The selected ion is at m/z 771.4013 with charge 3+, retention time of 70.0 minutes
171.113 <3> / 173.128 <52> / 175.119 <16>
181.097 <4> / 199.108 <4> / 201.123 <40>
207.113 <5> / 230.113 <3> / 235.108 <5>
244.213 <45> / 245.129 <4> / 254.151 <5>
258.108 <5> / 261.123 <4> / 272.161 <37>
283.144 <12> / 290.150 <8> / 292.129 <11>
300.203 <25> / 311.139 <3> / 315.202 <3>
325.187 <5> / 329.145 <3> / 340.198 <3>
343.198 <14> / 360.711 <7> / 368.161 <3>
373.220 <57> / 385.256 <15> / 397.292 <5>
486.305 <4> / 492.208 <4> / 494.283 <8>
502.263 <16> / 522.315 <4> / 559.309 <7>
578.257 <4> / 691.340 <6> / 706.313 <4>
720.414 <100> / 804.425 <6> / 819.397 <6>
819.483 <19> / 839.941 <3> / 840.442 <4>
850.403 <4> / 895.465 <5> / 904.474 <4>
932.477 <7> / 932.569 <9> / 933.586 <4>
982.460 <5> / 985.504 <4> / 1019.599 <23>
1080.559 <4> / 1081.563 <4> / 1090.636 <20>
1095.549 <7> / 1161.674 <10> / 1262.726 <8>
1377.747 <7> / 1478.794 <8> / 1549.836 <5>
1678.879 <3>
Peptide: SLAAYQEATDTAASLVPTHPIR - very high, 99%
Modifications: none
Calculated monoisotopic mass: 2311.1808 Da
Explained intensity: 64%
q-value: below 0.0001
Taxon: Entamoeba histolytica
Precursor neutral mass: 2311.182 Da
Order taken from the database: S1-L2, Y5-Q6, P17-T18, P20-I21
Fragment matches: y6 at 720.41, a2 at 173.13, b2 at 201.12, b3 at 272.16, y9 at 1019.60, y10 at 1090.64, y7 at 819.48, y1 at 175.12, y3 at 385.26, b4 at 343.20, int. YQ at 292.13, y11 at 1161.67, y8 at 932.57, y14 at 1478.79, y12 at 1262.73, y13 at 1377.75, y6 2+ at 360.71, y15 at 1549.84, b4-H2O at 325.19, int. AY at 235.11, y17-NH3 2+ at 895.47, int. QE at 258.11, int. AY-CO at 207.11, b3-H2O at 254.15, y4 at 522.32, y16 2+ iso1 at 840.44, int. PT at 199.11, y18 2+ at 985.50, int. PT-H2O at 181.10, int. AYQE at 492.21, y16 2+ at 839.94, int. PT-CO at 171.11, int. QEA at 329.15, y16 at 1678.88, int. AAS at 230.11, a4 at 315.20

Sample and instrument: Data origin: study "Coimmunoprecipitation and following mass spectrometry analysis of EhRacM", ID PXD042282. Biological source: Entamoeba histolytica HM-1:IMSS. Experimental condition: strain: HM-1:IMSS; material: trophozoites; genotype: empty vector (pEhEx-HA mock); treatment: DSP crosslinking; medium: BIS medium; extract: anti-HA co-immunoprecipitation eluate. Digest: trypsin. The mass spectrometer was Orbitrap Fusion Lumos.